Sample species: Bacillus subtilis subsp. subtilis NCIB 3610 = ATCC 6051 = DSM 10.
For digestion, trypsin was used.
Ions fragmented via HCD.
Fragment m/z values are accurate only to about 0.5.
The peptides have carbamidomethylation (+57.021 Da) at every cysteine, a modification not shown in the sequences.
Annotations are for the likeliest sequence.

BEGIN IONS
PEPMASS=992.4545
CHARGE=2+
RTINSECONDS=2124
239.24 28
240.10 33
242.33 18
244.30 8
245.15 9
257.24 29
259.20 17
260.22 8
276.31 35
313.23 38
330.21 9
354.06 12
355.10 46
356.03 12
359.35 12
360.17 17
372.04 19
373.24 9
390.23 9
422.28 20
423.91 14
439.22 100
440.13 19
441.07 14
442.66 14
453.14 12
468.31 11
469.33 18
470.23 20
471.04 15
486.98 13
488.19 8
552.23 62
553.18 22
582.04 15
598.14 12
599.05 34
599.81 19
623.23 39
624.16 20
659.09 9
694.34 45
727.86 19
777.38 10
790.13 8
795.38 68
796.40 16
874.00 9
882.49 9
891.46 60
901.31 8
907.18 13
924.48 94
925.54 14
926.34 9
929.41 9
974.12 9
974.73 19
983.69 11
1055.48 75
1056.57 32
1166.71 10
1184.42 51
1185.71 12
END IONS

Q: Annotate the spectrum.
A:
  276.31 y2
  439.22 y3
  552.23 y4
  623.23 y5
  694.34 y6
  795.38 y7
  924.48 y8
  1055.48 y9
  1184.42 y10
  313.23 b3
  929.41 b8
  777.38 y7-H2O
  901.31 a8
  983.69 precursor-H2O++
  440.13 y3 iso1
  553.18 y4 iso1
  624.16 y5 iso1
  796.40 y7 iso1
  925.54 y8 iso1
  1056.57 y9 iso1

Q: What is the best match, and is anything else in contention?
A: AIQQDDEEMETAAIYTR
Probability: 99%

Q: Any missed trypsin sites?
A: There are none.

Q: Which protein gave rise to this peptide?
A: Penicillin-binding protein H (pbpH, Q796K8), residues 166 to 182.